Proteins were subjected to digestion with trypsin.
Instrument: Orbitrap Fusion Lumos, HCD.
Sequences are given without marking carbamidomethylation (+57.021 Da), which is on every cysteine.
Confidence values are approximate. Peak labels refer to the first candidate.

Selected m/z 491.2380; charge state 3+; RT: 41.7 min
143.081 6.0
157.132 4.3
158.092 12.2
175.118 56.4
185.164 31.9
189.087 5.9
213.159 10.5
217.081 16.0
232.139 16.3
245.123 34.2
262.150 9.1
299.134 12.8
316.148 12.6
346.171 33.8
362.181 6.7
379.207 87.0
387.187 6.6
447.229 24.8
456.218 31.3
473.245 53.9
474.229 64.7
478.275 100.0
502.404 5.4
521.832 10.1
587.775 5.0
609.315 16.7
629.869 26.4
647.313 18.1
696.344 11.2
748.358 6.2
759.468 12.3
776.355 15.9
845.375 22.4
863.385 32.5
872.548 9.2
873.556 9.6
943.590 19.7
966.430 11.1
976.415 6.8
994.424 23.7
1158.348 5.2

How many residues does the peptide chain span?
The peptide has 12 residues.

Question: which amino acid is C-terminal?
R, that is, arginine.

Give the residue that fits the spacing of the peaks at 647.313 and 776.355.
A residue mass of 129.043, that of glutamate (E), matches the observed gap of 129.042.

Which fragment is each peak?
y1 +R (175.118) | y2 +G (232.139) | y3 +F (379.207) | y4 +V (478.275) | y5 +M (609.315) | y6 +S (696.344) | b5 (647.313) | b6 +E (776.355) | b7 +S (863.385) | b8 +M (994.424) | y1-NH3 (158.092) | y3-NH3 (362.181) | b7-H2O (845.375) | b8-H2O (976.415) | a6 (748.358) | a8 (966.430) | int. ES-CO (189.087) | int. ES (217.081)

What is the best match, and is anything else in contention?
FDRIDESMVFGR (99%)

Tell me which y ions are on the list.
y1, y2, y3, y4, y5 and y6.

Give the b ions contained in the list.
b5, b6, b7 and b8.

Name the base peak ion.
The signal at m/z 478.275 is annotated y4: the last 4 residues (VFGR), charge 1+.

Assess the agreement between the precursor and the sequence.
The calculated m/z comes out at 491.2381, for an error of -0.3 ppm.